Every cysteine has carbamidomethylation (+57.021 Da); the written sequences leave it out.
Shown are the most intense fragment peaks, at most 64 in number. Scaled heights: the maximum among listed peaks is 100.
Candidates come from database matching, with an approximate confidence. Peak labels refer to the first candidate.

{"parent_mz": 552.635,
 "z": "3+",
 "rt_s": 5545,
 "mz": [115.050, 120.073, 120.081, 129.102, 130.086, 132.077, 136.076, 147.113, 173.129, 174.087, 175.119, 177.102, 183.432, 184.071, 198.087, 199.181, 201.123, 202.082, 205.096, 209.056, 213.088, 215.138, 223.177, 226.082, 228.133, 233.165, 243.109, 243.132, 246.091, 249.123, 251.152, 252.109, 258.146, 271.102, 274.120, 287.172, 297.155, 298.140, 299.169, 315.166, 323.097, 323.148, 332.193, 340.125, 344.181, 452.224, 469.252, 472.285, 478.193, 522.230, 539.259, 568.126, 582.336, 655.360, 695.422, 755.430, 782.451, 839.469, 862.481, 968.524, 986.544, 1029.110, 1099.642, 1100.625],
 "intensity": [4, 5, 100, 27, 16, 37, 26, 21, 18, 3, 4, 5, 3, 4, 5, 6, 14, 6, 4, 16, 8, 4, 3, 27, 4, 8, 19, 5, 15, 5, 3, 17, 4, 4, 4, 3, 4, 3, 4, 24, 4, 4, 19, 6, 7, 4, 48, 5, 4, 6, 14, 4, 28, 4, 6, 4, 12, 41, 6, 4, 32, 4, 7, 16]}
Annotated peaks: y1 = 147.113 | y3 = 332.193 | y4 = 469.252 | y5 = 582.336 | y6 = 695.422 | y7 = 782.451 | y8 = 839.469 | y9 = 986.544 | b2 = 243.109 | y1-18 = 129.102 | y1-17 = 130.086 | y2-17 = 201.123 | y3-17 = 315.166 | y4-17 = 452.224 | y9-18 = 968.524 | b2-17 = 226.082 | b3-17 = 340.125 | b5-18 = 539.259 | int. NS-28 = 174.087 | int. FG-28 = 177.102 | int. NS-18 = 184.071 | int. NS = 202.082 | int. FG = 205.096 | int. IH = 251.152 | int. HN = 252.109 | int. GSL = 258.146 | int. HNA = 323.148 | imm F = 120.081
Likeliest peptide: NQNSLIFGSLIHNAK
Confidence: secure
Also possible: -
Molecular formula: C73H118N22O22
Protein match: 4-hydroxy-3-methylbut-2-enyl diphosphate reductase (ispH, P65185)
Protein positions: 25-39
Protein's organism: Helicobacter pylori
Neutral mass: 1654.883 Da

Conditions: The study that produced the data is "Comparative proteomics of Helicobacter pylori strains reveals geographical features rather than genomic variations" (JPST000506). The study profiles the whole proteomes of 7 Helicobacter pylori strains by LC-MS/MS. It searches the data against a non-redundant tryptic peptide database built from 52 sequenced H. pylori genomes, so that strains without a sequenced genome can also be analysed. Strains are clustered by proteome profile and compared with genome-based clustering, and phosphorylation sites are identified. The sample: organism: Helicobacter pylori. The protease here was trypsin.